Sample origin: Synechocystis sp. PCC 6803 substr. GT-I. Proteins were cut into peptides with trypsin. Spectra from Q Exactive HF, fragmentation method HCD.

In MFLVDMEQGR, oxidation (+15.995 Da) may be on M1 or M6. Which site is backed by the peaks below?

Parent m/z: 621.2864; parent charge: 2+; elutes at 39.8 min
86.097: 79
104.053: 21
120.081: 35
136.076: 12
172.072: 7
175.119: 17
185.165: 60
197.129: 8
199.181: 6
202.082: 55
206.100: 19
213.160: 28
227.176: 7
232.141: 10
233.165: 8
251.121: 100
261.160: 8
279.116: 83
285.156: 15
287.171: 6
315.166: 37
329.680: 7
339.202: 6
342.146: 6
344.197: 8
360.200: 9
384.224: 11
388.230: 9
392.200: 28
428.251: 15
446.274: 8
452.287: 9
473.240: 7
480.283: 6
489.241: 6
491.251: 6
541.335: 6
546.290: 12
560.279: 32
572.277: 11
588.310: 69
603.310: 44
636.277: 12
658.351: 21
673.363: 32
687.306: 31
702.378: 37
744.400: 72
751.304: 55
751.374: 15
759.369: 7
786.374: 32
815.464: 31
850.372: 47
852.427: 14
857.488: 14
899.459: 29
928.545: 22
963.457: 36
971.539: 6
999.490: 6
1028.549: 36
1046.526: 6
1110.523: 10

Evidence: b2 at 279.116, y6 at 751.304 and y7 at 850.372. Fits M6. Does not fit M1. The residue carrying it is M6: MFLVDM[Oxidation]EQGR.

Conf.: 0.99
Fragment matches:
251.121	a2
279.116	b2
86.097	imm(L/I)
751.304	y6
850.372	y7
963.457	y8
120.081	imm(F)
786.374	y7-CH4SO
687.306	y6-CH4SO
899.459	y8-CH4SO
392.200	b3
104.053	imm(M)
175.119	y1
636.277	y5
572.277	y5-CH4SO
1110.523	y9
232.141	y2
360.200	y3
489.241	y4
1046.526	y9-CH4SO